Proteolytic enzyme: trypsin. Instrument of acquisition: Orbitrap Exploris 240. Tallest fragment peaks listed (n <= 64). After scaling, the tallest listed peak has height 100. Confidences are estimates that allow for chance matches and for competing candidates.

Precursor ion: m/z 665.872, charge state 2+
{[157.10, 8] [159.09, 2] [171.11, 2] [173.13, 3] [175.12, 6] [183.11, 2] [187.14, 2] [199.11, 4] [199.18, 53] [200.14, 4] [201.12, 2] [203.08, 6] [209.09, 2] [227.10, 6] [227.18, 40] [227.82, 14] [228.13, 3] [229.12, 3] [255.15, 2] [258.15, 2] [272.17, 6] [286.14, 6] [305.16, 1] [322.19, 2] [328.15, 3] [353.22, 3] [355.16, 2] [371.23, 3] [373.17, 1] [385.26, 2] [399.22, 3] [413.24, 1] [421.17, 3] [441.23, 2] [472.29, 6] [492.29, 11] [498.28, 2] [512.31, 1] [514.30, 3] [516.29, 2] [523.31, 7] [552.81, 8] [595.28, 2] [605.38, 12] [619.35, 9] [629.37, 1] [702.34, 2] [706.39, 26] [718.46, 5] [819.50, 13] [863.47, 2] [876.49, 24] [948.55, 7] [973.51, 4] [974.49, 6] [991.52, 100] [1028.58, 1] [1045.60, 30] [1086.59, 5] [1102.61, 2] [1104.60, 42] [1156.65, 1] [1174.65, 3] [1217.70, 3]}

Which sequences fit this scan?
GVEPETLLGIFR
Chance of being right: 0.99

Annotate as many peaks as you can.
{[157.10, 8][b(2)] [159.09, 2][unassigned] [171.11, 2][unassigned] [173.13, 3][unassigned] [175.12, 6][y(1)] [183.11, 2][unassigned] [187.14, 2][unassigned] [199.11, 4][unassigned] [199.18, 53][unassigned] [200.14, 4][unassigned] [201.12, 2][unassigned] [203.08, 6][unassigned] [209.09, 2][unassigned] [227.10, 6][unassigned] [227.18, 40][unassigned] [227.82, 14][unassigned] [228.13, 3][unassigned] [229.12, 3][unassigned] [255.15, 2][unassigned] [258.15, 2][a(3)] [272.17, 6][unassigned] [286.14, 6][b(3)] [305.16, 1][y(2)-NH3] [322.19, 2][y(2)] [328.15, 3][internal PET] [353.22, 3][unassigned] [355.16, 2][unassigned] [371.23, 3][unassigned] [373.17, 1][unassigned] [385.26, 2][unassigned] [399.22, 3][unassigned] [413.24, 1][unassigned] [421.17, 3][unassigned] [441.23, 2][internal PETL] [472.29, 6][unassigned] [492.29, 11][y(4)] [498.28, 2][unassigned] [512.31, 1][unassigned] [514.30, 3][y(9)-H2O++] [516.29, 2][unassigned] [523.31, 7][y(9)++] [552.81, 8][unassigned] [595.28, 2][unassigned] [605.38, 12][y(5)] [619.35, 9][unassigned] [629.37, 1][unassigned] [702.34, 2][unassigned] [706.39, 26][unassigned] [718.46, 5][y(6)] [819.50, 13][y(7)] [863.47, 2][unassigned] [876.49, 24][unassigned] [948.55, 7][y(8)] [973.51, 4][unassigned] [974.49, 6][unassigned] [991.52, 100][unassigned] [1028.58, 1][y(9)-NH3] [1045.60, 30][y(9)] [1086.59, 5][unassigned] [1102.61, 2][unassigned] [1104.60, 42][unassigned] [1156.65, 1][unassigned] [1174.65, 3][y(10)] [1217.70, 3][unassigned]}
Further peaks fit a co-eluting peptide: LLIDGLSFSLPR, 2+, precursor 665.89. Ions: 227.18 -> b(2) | 272.17 -> y(2) | 385.26 -> y(3) | 472.29 -> y(4) | 512.31 -> b(5) | 619.35 -> y(5) | 706.39 -> y(6) | 876.49 -> y(8) | 991.52 -> y(9) | 1104.60 -> y(10) | 1217.70 -> y(11)